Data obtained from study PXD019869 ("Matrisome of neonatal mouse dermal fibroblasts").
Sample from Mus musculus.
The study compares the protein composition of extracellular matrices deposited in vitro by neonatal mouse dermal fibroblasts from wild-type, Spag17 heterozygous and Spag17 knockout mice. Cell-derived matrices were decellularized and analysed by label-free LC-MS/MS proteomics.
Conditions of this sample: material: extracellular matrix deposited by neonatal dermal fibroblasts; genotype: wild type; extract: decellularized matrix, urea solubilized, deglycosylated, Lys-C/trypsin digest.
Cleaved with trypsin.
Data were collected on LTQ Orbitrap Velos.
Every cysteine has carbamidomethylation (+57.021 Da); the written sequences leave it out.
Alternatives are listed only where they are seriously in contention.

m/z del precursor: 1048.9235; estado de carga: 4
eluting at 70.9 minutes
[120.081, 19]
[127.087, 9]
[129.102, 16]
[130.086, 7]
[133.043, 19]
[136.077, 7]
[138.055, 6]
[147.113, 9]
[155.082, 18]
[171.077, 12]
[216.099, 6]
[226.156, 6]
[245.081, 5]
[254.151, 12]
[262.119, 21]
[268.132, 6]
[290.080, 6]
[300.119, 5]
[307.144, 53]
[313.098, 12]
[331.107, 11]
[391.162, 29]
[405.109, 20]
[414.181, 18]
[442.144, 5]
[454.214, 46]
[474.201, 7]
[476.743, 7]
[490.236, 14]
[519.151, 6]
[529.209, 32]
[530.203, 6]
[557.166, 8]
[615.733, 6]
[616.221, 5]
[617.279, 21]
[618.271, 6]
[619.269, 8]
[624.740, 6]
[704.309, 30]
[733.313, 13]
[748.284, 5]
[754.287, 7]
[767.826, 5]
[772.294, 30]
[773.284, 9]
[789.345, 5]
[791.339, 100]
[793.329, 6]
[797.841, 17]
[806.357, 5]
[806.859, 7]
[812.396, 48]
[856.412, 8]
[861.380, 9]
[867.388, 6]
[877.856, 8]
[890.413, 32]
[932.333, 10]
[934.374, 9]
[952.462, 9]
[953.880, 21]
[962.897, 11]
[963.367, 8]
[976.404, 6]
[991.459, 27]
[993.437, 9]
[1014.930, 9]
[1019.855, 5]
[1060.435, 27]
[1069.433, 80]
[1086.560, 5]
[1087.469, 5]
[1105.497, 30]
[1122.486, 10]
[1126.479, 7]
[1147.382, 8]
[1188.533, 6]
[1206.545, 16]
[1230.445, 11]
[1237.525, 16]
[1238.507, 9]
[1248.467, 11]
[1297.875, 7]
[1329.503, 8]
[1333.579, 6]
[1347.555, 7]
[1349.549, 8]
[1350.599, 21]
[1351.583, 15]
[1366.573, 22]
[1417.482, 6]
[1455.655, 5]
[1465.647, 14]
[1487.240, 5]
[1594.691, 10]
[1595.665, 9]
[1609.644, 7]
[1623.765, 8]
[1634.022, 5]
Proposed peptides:
#1 FNEVSQKCEDIDECSTIPGVCDGGECTNTVSSYFCK (90%)
Monoisotopic mass: 4191.7112 Da; Mass error: -11.0 ppm; Backbone bonds with an ion: 24 of 35; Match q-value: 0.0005
Peak annotations:
F immonium: 120.081
PG-CO internal: 127.087
y1-H2O: 129.102
y1-NH3: 130.086
C(cam) immonium: 133.043
Y immonium: 136.077
y1: 147.113
PG internal: 155.082
SQ internal: 216.099
PGV internal: 254.151
b2: 262.119
CE internal: 290.080
y2: 307.144
b3: 391.162
CED internal: 405.109
PGVC internal: 414.181
y3: 454.214
b4: 490.236
PGVCD internal: 529.209
y4: 617.279
b10^2+: 619.269
y5: 704.309
b12^2+: 733.313
y13-H2O^2+: 767.826
y6: 791.339
b13^2+: 797.841
b14^2+: 877.856
y7: 890.413
b16-H2O^2+: 962.897
b16-NH3^2+: 963.367
b8-NH3: 976.404
y8: 991.459
b8: 993.437
y19-H2O^2+: 1060.435
y19^2+: 1069.433
y9-H2O: 1087.469
y9: 1105.497
b9: 1122.486
y10-H2O: 1188.533
y10: 1206.545
b10: 1237.525
b11-NH3: 1333.579
b24^2+: 1349.549
b11: 1350.599
y11: 1366.573
b12: 1465.647
b13: 1594.691
y14: 1609.644